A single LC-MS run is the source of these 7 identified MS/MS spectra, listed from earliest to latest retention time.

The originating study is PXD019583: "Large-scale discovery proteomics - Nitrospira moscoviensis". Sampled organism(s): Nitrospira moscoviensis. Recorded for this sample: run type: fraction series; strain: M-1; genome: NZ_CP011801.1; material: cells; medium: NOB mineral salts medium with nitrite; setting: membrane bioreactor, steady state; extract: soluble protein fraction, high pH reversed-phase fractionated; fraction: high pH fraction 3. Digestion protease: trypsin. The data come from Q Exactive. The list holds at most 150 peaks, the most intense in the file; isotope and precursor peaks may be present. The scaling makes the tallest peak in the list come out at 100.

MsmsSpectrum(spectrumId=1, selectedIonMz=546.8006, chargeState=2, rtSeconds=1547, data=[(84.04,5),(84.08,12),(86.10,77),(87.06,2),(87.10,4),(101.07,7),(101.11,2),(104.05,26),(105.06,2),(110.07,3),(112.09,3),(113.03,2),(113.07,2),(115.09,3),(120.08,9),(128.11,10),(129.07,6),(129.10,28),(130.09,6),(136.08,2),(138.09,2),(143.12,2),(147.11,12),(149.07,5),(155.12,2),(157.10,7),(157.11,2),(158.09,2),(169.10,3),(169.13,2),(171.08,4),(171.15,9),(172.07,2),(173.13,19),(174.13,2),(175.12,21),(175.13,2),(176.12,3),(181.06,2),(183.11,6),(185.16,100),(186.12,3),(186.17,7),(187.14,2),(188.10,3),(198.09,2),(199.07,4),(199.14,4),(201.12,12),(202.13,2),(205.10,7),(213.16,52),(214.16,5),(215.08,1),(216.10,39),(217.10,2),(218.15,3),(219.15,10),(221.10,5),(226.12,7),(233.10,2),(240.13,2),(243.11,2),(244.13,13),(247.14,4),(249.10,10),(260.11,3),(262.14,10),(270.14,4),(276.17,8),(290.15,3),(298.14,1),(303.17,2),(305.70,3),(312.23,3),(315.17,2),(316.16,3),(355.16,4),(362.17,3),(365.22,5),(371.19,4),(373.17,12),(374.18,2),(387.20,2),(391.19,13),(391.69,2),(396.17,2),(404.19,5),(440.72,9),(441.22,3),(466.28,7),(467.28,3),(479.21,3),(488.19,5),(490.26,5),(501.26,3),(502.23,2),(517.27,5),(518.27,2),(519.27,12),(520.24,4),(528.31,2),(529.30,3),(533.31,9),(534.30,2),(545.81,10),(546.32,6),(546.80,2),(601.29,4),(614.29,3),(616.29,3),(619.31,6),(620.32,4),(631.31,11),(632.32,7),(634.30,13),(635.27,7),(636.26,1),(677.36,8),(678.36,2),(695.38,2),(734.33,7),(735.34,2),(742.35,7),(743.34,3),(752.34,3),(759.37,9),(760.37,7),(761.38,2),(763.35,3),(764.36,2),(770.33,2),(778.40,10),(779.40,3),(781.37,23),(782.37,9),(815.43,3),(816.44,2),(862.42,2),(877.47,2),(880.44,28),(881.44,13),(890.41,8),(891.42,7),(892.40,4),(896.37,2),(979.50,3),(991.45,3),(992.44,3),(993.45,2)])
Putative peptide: LVVFDKEDK (confidence 0.99)
Monoisotopic mass: 1091.5863 Da | Explained intensity: 50% | Bond coverage: 7 of 8 | Residues whose order the peaks leave open: K6-E7
Fragment matches: 185.16 -> a2; 86.10 -> imm. L/I; 213.16 -> b2; 129.10 -> y1-H2O; 880.44 -> y7; 781.37 -> y6; 244.13 -> y2-H2O; 634.30 -> y5; 881.44 -> y7 M+1; 147.11 -> y1; 84.08 -> imm. K-NH3; 373.17 -> y3-H2O; 519.27 -> y4; 219.15 -> internal VF-CO; 262.14 -> y2; 120.08 -> imm. F; 171.15 -> internal VV-CO; 782.37 -> y6 M+1; 440.72 -> y7 2+; 186.17 -> a2 M+1; 130.09 -> y1-NH3; 214.16 -> b2 M+1; 84.04 -> imm. E-H2O; 490.26 -> internal VFDK; 488.19 -> internal DKED; 247.14 -> internal VF; 87.10 -> imm. L/I M+1; 520.24 -> internal FDKE; 199.14 -> internal VV; 441.22 -> y7 2+ M+1; 616.29 -> y5-H2O; 763.35 -> y6-H2O; 362.17 -> internal VFD; 501.26 -> y4-H2O; 979.50 -> y8; 312.23 -> b3; 101.11 -> imm. K; 764.36 -> y6-H2O M+1; 374.18 -> y3-H2O M+1
Likely interfering peptide: VTMQNLNDR, charge 2, m/z 545.77; its peaks: 175.12 -> y1; 201.12 -> b2; 290.15 -> y2; 404.19 -> y3; 517.27 -> y4; 631.31 -> y5; 759.37 -> y6; 890.41 -> y7

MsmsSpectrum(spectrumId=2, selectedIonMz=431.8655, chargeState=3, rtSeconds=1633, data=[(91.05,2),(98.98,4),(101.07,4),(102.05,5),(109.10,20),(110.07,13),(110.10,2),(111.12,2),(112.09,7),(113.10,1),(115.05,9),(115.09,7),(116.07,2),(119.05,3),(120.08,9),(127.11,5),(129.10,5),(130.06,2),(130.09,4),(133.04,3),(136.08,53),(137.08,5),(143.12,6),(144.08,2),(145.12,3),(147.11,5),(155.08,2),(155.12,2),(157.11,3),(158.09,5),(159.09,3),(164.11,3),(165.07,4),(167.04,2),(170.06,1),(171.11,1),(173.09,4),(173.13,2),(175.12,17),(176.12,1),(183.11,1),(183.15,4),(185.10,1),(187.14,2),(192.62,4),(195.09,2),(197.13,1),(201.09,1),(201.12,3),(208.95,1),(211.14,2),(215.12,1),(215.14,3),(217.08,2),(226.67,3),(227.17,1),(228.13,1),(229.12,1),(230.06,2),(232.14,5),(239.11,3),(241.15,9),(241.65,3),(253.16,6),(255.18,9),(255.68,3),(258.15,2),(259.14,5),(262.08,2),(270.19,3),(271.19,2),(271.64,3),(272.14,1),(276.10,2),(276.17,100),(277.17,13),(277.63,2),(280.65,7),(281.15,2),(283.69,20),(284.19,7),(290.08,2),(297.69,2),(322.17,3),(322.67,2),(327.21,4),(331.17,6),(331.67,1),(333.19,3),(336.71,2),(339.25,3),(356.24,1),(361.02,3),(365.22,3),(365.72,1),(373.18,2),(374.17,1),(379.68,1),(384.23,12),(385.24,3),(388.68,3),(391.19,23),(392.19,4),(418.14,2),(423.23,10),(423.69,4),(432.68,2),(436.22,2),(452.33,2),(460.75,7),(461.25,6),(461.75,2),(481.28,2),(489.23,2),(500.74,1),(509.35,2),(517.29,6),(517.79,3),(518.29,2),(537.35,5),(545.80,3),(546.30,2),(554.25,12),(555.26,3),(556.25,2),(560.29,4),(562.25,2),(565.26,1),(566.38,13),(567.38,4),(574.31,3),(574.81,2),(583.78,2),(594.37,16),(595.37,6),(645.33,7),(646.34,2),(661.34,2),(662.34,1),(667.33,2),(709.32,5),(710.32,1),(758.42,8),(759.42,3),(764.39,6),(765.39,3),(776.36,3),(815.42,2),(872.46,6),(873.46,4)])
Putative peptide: M(+15.99)QELDTHTFR (confidence 0.85) / M(+15.99)QELDTHFTR (confidence 0.05)
The order of two neighbouring residues is in doubt.
Monoisotopic mass: 1292.5819 Da | Explained intensity: 16% | Bond coverage: 6 of 9 | Residues whose order the peaks leave open: M1-Q2, E3-L4, T8-F9
Fragment matches under the best match: 175.12 -> y1; 110.07 -> imm. H; 423.23 -> y3; 120.08 -> imm. F; 112.09 -> imm. R-NH3; 280.65 -> y4 2+; 331.17 -> y5 2+; 102.05 -> imm. E; 158.09 -> y1-NH3; 560.29 -> y4; 101.07 -> imm. Q; 776.36 -> y6; 271.64 -> y4-H2O 2+; 322.17 -> y5-H2O 2+; 388.68 -> y6 2+; 157.11 -> y1-H2O; 661.34 -> y5; 276.10 -> b2; 322.67 -> y5-H2O 2+ M+1; 281.15 -> y4 2+ M+1; 436.22 -> y7-H2O 2+; 379.68 -> y6-H2O 2+; 331.67 -> y5 2+ M+1; 500.74 -> y8-H2O 2+; 565.26 -> y9-NH3 2+; 272.14 -> y4-H2O 2+ M+1; 176.12 -> y1 M+1; 662.34 -> y5 M+1

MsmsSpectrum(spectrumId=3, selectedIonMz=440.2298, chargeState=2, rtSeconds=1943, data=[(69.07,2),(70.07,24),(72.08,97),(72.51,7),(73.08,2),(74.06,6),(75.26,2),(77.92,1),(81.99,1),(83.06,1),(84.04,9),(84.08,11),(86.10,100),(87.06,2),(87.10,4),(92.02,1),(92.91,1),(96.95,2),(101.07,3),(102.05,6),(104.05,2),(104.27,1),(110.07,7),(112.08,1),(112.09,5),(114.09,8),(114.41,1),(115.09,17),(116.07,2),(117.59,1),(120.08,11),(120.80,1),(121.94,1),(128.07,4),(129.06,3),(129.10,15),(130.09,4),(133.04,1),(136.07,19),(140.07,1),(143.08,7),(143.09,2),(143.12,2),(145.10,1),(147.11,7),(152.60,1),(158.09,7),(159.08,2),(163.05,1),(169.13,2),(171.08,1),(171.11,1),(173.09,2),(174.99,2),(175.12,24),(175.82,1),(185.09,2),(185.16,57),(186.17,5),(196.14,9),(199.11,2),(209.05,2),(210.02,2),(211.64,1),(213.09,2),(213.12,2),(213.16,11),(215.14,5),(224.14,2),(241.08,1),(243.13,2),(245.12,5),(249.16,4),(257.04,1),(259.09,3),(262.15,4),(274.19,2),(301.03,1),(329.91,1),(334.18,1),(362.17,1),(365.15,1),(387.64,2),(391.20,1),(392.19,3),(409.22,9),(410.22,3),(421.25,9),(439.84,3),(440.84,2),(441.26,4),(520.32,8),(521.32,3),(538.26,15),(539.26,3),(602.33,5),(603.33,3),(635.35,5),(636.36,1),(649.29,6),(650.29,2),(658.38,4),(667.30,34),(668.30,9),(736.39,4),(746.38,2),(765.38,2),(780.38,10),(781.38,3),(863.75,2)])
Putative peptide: VLEEFSR (confidence 0.99)
Monoisotopic mass: 878.4498 Da | Explained intensity: 61% | Bond coverage: 6 of 6 | Residues whose order the peaks leave open: none
Fragment matches: 86.10 -> imm. L/I; 72.08 -> imm. V; 185.16 -> a2; 667.30 -> y5; 175.12 -> y1; 538.26 -> y4; 213.16 -> b2; 120.08 -> imm. F; 780.38 -> y6; 409.22 -> y3; 668.30 -> y5 M+1; 84.04 -> imm. E-H2O; 158.09 -> y1-NH3; 649.29 -> y5-H2O; 102.05 -> imm. E; 215.14 -> internal LE-CO; 186.17 -> a2 M+1; 245.12 -> y2-NH3; 112.09 -> imm. R-NH3; 262.15 -> y2; 87.10 -> imm. L/I M+1; 781.38 -> y6 M+1; 259.09 -> internal EE; 539.26 -> y4 M+1; 392.19 -> y3-NH3; 410.22 -> y3 M+1; 73.08 -> imm. V M+1; 243.13 -> internal LE; 650.29 -> y5-H2O M+1; 241.08 -> internal EE-H2O; 391.20 -> y3-H2O
Likely interfering peptide: AATDVFVR, charge 2, m/z 439.74; its peaks: 143.08 -> b2; 274.19 -> y2; 421.25 -> y3; 520.32 -> y4; 635.35 -> y5; 736.39 -> y6

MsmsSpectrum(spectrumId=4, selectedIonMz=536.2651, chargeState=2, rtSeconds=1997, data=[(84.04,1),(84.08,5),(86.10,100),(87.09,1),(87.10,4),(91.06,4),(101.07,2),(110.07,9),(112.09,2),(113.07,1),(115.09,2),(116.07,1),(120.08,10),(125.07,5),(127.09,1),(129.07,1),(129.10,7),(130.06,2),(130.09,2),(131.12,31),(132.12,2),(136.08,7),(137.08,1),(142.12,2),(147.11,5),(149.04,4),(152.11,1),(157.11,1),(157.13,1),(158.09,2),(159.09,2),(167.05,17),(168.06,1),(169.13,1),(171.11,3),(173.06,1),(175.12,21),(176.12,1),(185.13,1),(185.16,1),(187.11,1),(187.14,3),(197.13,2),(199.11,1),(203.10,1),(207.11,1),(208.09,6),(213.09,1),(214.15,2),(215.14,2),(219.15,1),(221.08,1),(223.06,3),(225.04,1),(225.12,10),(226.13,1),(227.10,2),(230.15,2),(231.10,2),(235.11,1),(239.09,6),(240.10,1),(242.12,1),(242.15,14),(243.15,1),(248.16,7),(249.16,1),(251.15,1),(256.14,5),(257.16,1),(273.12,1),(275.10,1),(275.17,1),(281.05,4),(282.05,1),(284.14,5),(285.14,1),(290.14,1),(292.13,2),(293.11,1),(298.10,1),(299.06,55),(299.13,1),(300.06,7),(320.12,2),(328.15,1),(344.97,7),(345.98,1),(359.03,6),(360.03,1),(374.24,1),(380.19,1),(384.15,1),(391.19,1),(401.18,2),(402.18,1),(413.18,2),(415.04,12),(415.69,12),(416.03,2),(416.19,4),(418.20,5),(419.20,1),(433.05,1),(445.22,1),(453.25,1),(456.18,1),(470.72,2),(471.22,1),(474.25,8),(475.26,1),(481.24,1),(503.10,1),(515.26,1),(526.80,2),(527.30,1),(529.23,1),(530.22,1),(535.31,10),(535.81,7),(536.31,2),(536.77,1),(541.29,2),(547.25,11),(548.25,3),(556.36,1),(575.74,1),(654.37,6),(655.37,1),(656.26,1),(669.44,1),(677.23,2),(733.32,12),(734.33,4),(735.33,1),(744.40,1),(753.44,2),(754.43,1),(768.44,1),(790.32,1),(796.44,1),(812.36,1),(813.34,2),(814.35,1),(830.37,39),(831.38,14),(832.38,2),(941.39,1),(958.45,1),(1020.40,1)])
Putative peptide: LQPWEQDR (confidence 0.90)
Monoisotopic mass: 1070.5145 Da | Explained intensity: 46% | Bond coverage: 6 of 7 | Residues whose order the peaks leave open: L1-Q2
Fragment matches: 86.10 -> imm. L/I; 830.37 -> y6; 175.12 -> y1; 242.15 -> b2; 831.38 -> y6 M+1; 733.32 -> y5; 415.69 -> y6 2+; 547.25 -> y4; 225.12 -> b2-NH3; 284.14 -> internal PW; 256.14 -> internal PW-CO; 418.20 -> y3; 87.10 -> imm. L/I M+1; 416.19 -> y6 2+ M+1; 734.33 -> y5 M+1; 548.25 -> y4 M+1; 401.18 -> y3-NH3; 832.38 -> y6 M+2; 813.34 -> y6-NH3; 214.15 -> a2; 158.09 -> y1-NH3; 112.09 -> imm. R-NH3; 470.72 -> y7-H2O 2+; 101.07 -> imm. Q; 159.09 -> imm. W; 176.12 -> y1 M+1; 812.36 -> y6-H2O; 157.11 -> y1-H2O; 290.14 -> y2; 84.04 -> imm. E-H2O; 402.18 -> y3-NH3 M+1; 226.13 -> b2-NH3 M+1; 471.22 -> y7-H2O 2+ M+1; 273.12 -> y2-NH3; 529.23 -> y4-H2O; 656.26 -> internal PWEQD; 243.15 -> b2 M+1; 735.33 -> y5 M+2; 285.14 -> internal PW M+1; 814.35 -> y6-NH3 M+1; 530.22 -> y4-NH3

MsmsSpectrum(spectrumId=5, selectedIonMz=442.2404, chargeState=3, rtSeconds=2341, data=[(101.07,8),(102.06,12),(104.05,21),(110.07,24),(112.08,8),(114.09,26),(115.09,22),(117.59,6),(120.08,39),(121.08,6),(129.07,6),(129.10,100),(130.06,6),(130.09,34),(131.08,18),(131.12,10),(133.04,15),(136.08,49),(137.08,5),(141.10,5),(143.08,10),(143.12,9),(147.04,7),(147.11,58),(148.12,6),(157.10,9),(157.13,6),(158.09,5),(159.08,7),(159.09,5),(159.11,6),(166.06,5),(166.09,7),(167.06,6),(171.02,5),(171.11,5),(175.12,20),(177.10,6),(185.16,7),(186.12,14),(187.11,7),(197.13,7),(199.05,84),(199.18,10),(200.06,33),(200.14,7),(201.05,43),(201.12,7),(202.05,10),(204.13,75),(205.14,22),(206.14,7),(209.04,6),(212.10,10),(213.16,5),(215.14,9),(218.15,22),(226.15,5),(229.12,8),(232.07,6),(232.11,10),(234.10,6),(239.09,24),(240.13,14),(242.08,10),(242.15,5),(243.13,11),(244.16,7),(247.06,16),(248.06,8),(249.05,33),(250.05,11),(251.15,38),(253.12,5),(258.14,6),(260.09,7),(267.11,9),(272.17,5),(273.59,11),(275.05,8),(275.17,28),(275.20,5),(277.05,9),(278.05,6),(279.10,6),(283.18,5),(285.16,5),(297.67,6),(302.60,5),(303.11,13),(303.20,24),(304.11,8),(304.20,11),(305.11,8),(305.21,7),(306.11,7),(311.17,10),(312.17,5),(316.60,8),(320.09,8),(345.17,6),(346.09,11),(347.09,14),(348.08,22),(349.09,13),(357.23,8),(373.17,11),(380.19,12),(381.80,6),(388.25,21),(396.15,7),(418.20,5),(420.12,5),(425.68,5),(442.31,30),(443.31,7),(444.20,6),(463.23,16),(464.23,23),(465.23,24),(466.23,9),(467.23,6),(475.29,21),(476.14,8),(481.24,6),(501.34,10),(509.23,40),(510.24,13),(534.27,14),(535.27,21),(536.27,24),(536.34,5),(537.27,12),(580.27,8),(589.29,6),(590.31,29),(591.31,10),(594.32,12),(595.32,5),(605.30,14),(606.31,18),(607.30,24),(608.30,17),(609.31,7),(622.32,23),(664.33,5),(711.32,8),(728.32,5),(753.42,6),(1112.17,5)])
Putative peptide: LHEEIIDSGLAK (confidence 0.99)
Monoisotopic mass: 1323.7034 Da | Explained intensity: 28% | Bond coverage: 10 of 11 | Residues whose order the peaks leave open: G9-L10
Fragment matches: 129.10 -> y1-H2O; 147.11 -> y1; 509.23 -> b4; 251.15 -> b2; 130.09 -> y1-NH3; 590.31 -> y6; 110.07 -> imm. H; 622.32 -> b5; 218.15 -> y2; 388.25 -> y4; 475.29 -> y5; 606.31 -> y11 2+; 240.13 -> internal SGL-H2O; 510.24 -> b4 M+1; 380.19 -> b3; 102.06 -> imm. E; 594.32 -> a5; 373.17 -> internal IDSG; 242.08 -> internal DSG-H2O; 591.31 -> y6 M+1; 200.14 -> y2-H2O; 260.09 -> internal DSG; 201.12 -> y2-NH3; 396.15 -> internal HEE; 148.12 -> y1 M+1; 258.14 -> internal SGL; 481.24 -> a4; 595.32 -> a5 M+1; 242.15 -> internal GLA

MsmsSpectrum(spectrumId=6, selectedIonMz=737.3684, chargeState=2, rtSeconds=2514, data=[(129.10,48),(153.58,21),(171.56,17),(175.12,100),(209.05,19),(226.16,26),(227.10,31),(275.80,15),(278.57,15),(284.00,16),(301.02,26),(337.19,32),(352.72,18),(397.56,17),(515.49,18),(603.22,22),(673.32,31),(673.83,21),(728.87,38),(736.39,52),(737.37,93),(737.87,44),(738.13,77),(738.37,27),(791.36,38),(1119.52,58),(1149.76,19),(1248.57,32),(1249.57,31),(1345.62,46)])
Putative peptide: KPEGGTLGAELMDR (confidence 0.90)
Monoisotopic mass: 1472.7293 Da | Explained intensity: 62% | Bond coverage: 5 of 13 | Residues whose order the peaks leave open: G4-L7, G8-D13
Fragment matches: 175.12 -> y1; 737.37 -> precursor 2+; 1119.52 -> y11; 1345.62 -> y13; 737.87 -> precursor 2+ M+1; 728.87 -> precursor-NH3 2+; 791.36 -> y7; 1248.57 -> y12; 337.19 -> b3-H2O; 227.10 -> internal PE; 1249.57 -> y12 M+1; 673.32 -> y13 2+; 738.37 -> precursor 2+ M+2; 226.16 -> b2; 673.83 -> y13 2+ M+1

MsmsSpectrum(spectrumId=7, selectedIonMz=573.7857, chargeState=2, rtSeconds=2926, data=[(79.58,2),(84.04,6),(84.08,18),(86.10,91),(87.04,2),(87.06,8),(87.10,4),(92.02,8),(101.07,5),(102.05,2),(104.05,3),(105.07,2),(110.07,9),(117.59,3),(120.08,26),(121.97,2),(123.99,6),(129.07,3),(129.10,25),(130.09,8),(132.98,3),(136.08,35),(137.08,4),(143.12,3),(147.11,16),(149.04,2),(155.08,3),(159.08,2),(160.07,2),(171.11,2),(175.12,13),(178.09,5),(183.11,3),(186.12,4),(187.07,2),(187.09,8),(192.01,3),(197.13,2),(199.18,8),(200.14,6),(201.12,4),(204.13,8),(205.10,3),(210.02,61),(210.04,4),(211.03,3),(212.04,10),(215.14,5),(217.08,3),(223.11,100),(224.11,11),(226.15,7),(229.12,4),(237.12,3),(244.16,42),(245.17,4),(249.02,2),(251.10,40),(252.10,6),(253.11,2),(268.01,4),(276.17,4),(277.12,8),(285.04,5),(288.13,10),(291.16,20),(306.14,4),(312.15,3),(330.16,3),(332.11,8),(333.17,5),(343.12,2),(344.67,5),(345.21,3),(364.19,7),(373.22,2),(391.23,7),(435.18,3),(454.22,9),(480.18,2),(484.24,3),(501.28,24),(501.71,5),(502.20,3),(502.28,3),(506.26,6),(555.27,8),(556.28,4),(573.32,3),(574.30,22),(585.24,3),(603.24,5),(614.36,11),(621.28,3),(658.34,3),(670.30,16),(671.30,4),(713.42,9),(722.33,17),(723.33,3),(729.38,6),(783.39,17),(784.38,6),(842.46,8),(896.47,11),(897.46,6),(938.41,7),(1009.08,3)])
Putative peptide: SYLLDTYSGK (confidence 0.99)
Monoisotopic mass: 1145.5605 Da | Explained intensity: 49% | Bond coverage: 8 of 9 | Residues whose order the peaks leave open: S1-Y2
Fragment matches: 223.11 -> a2; 86.10 -> imm. L/I; 251.10 -> b2; 136.08 -> imm. Y; 129.10 -> y1-H2O; 291.16 -> y3; 84.08 -> imm. K-NH3; 783.39 -> y7; 147.11 -> y1; 670.30 -> y6; 224.11 -> a2 M+1; 896.47 -> y8; 454.22 -> y4; 130.09 -> y1-NH3; 555.27 -> y5; 204.13 -> y2; 364.19 -> b3; 897.46 -> y8 M+1; 252.10 -> b2 M+1; 201.12 -> internal LD-CO; 671.30 -> y6 M+1; 229.12 -> internal LD; 186.12 -> y2-H2O; 87.10 -> imm. L/I M+1; 137.08 -> imm. Y M+1; 556.28 -> y5 M+1; 330.16 -> internal LDT; 217.08 -> internal DT; 312.15 -> internal LDT-H2O; 253.11 -> b2 M+2